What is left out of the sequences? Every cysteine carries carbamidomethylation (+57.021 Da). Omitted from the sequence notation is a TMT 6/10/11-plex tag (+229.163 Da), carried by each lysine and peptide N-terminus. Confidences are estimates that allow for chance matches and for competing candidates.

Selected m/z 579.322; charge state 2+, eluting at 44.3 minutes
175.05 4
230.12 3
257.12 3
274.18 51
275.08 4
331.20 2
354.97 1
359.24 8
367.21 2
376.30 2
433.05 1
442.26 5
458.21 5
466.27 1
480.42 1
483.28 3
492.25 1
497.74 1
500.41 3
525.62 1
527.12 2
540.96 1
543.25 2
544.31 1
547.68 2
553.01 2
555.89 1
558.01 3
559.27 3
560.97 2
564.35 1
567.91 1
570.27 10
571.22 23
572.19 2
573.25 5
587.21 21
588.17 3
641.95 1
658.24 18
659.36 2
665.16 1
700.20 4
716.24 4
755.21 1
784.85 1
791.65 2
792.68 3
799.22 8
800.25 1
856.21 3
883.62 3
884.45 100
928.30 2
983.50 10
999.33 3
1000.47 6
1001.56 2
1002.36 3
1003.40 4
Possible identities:
  EVEAPEVR | 0.99
PTMs: only the fixed ones
Formula: C47[13C]4H85N12[15N]O17
Theoretical neutral mass: 1156.6291 Da
Share of listed intensity explained: 76%
Bond coverage: 6 of 7
Order not shown by the fragments: P5-E6
Peak annotations: 175.05 [y1]; 274.18 [y2]; 500.41 [y4]; 571.22 [y5]; 700.20 [y6]; 799.22 [y7]; 359.24 [b1]; 458.21 [b2]; 587.21 [b3]; 658.24 [b4]; 884.45 [b6]; 983.50 [b7]; 257.12 [y2-NH3]; 483.28 [y4-NH3]; 559.27 [a3]; 570.27 [precursor-H2O^2+]; 572.19 [y5 iso1]; 588.17 [b3 iso1]; 659.36 [b4 iso1]; 800.25 [y7 iso1]

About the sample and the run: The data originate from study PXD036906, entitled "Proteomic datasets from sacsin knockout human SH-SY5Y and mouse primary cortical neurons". Sample source (organism): Mus musculus. Digestion enzyme: trypsin. Fragmentation mode: CID. The fragment scans are low resolution (about ±0.5 m/z).